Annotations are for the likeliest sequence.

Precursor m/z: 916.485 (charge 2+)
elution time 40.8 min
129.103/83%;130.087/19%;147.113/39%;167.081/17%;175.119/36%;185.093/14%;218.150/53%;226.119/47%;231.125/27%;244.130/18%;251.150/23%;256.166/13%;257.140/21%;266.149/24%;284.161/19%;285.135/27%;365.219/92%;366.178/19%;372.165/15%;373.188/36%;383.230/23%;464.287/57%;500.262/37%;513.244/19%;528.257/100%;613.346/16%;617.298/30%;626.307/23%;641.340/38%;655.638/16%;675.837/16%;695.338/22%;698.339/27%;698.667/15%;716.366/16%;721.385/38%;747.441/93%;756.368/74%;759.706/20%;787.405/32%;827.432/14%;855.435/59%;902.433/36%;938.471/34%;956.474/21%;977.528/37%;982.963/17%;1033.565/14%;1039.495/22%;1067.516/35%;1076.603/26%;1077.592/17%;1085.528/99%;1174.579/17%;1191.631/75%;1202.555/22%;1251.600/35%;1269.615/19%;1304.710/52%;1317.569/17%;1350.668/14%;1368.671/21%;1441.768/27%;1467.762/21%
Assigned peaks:
147.113 → y1 +K
218.150 → y2 +A
365.219 → y3 +F
464.287 → y4 +V
747.441 → y7 +PSV
977.528 → y9 +TE
1076.603 → y10 +V
1191.631 → y11 +D
1304.710 → y12 +L
1441.768 → y13 +H
721.385 → y13^2
244.130 → b2 +(cam)-VS
528.257 → b4 +FH
641.340 → b5 +L
756.368 → b6 +D
855.435 → b7 +V
956.474 → b8 +T
1085.528 → b9 +E
1269.615 → b11 +PS
1368.671 → b12 +V
1467.762 → b13 +V
130.087 → y1-NH3
226.119 → b2-H2O
373.188 → b3-H2O
938.471 → b8-H2O
1067.516 → b9-H2O
1251.600 → b11-H2O
626.307 → b11-H2O^2
1350.668 → b12-H2O
675.837 → b12-H2O^2
129.103 → a1
500.262 → a4
613.346 → a5
167.081 → internal PS-H2O
185.093 → internal PS
251.150 → internal HL
257.140 → internal FH-CO
266.149 → internal PSV-H2O
284.161 → internal PSV
285.135 → internal FH
366.178 → internal HLD
372.165 → internal SFH
383.230 → internal PSVV
513.244 → internal FHLD
Peptide: (cam)-VSFHLDVTEPSVVFAK (60%)

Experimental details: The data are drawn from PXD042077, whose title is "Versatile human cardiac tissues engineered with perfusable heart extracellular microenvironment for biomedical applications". Sample origin: Sus scrofa domesticus. Sample details: material: decellularized heart extracellular matrix hydrogel. Proteins were cut into peptides with trypsin. Instrument: Q Exactive HF (fragmentation by HCD).